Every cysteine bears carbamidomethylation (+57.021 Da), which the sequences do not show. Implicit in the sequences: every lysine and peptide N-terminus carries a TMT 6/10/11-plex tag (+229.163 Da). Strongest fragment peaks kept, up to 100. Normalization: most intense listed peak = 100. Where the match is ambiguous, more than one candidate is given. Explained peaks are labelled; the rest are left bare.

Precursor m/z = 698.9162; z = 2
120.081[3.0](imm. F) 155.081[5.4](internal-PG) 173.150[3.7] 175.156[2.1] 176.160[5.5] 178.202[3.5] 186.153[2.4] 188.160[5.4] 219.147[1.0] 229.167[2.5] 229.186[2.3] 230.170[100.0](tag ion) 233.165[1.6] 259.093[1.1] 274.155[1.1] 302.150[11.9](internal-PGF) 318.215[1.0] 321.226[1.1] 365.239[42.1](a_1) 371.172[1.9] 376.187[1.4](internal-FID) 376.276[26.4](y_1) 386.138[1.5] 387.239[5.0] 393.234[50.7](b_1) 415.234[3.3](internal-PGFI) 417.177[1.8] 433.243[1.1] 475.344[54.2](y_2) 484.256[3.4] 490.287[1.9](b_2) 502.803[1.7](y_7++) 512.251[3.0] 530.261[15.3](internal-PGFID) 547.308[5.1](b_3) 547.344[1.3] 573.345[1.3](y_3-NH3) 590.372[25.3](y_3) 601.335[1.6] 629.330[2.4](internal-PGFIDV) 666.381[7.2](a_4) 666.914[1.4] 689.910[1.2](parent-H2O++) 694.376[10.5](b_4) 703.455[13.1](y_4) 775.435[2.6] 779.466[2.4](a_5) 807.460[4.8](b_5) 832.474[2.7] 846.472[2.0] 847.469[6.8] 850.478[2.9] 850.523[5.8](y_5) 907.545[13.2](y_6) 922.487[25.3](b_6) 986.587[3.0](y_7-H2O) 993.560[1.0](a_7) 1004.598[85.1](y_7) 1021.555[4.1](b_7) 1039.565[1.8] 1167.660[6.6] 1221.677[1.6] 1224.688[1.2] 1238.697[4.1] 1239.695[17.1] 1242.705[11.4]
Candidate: YPGFIDVK
P(correct): 0.99
Next best: none
Mass error: +0.8 ppm
Explained intensity: 82%
Bonds covered: 7 of 7
Source protein: Arylacetamide deacetylase (Aadac, Q99PG0)
Neutral mass: 1395.818 Da

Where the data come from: Sample: Mus musculus. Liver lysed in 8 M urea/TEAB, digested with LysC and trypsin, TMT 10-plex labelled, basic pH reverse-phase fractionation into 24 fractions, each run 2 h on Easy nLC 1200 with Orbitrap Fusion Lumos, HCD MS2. The digestion used trypsin. The fragmentation method was HCD, and the measurements were made on Orbitrap Fusion Lumos.